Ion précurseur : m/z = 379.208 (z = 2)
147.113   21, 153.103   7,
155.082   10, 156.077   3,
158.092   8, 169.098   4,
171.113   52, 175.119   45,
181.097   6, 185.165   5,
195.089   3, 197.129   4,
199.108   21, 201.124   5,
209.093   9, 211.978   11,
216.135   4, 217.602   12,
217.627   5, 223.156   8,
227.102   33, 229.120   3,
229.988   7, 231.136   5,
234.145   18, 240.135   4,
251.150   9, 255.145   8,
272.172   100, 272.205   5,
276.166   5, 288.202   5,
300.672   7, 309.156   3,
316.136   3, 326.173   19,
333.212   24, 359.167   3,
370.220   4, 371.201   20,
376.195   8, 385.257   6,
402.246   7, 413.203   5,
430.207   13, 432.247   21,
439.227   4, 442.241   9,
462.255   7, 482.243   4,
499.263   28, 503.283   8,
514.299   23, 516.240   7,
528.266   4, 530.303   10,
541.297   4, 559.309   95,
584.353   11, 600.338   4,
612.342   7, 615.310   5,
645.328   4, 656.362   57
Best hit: TPPEVSK 99%
Modifications: none
Chemical formula: C33H56N8O12
Matched intensity: 38%
Protein's organism: Homo sapiens
Observed mass: 756.401 Da
Residues the ladder does not order: none
Peak annotations:
147.113   21 y1+, 153.103   7 n/a,
155.082   10 n/a, 156.077   3 n/a,
158.092   8 n/a, 169.098   4 n/a,
171.113   52 a2+, 175.119   45 n/a,
181.097   6 b2-H2O+, 185.165   5 n/a,
195.089   3 n/a, 197.129   4 n/a,
199.108   21 b2+, 201.124   5 n/a,
209.093   9 n/a, 211.978   11 n/a,
216.135   4 y2-H2O+, 217.602   12 n/a,
217.627   5 n/a, 223.156   8 n/a,
227.102   33 n/a, 229.120   3 n/a,
229.988   7 n/a, 231.136   5 n/a,
234.145   18 y2+, 240.135   4 n/a,
251.150   9 n/a, 255.145   8 n/a,
272.172   100 n/a, 272.205   5 n/a,
276.166   5 n/a, 288.202   5 n/a,
300.672   7 n/a, 309.156   3 n/a,
316.136   3 n/a, 326.173   19 int PEV,
333.212   24 y3+, 359.167   3 n/a,
370.220   4 n/a, 371.201   20 n/a,
376.195   8 n/a, 385.257   6 n/a,
402.246   7 n/a, 413.203   5 int PEVS,
430.207   13 n/a, 432.247   21 n/a,
439.227   4 n/a, 442.241   9 n/a,
462.255   7 y4+, 482.243   4 n/a,
499.263   28 n/a, 503.283   8 n/a,
514.299   23 n/a, 516.240   7 n/a,
528.266   4 n/a, 530.303   10 n/a,
541.297   4 y5-H2O+, 559.309   95 y5+,
584.353   11 n/a, 600.338   4 n/a,
612.342   7 n/a, 615.310   5 n/a,
645.328   4 n/a, 656.362   57 y6+

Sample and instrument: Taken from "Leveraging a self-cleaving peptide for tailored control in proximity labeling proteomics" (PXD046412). The biological source of the sample is Homo sapiens. Conditions of this sample: material: cells; extract: streptavidin pull-down of biotinylated proteins. Proteins were subjected to digestion with trypsin. Spectrometer: Q Exactive HF. Note that fragments of known charge are reported as if singly charged.